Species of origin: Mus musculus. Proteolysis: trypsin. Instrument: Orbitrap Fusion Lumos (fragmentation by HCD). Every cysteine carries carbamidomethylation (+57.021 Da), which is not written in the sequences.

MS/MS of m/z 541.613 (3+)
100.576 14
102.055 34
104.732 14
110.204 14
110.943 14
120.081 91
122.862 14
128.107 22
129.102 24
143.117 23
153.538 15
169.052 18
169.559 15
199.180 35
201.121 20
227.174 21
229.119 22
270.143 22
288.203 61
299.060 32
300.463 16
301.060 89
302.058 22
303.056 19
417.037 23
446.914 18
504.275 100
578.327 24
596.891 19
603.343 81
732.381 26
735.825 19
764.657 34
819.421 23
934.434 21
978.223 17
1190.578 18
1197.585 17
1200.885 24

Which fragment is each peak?
- 102.055: immonium E
- 120.081: immonium F
- 199.180: a2
- 201.121: internal-LS
- 227.174: b2
- 229.119: internal-LD
- 288.203: y2
- 504.275: y4
- 603.343: y5
- 732.381: y6
- 819.421: y7
- 934.434: y8

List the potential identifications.
LLSDFLDSEVSELR - 0.99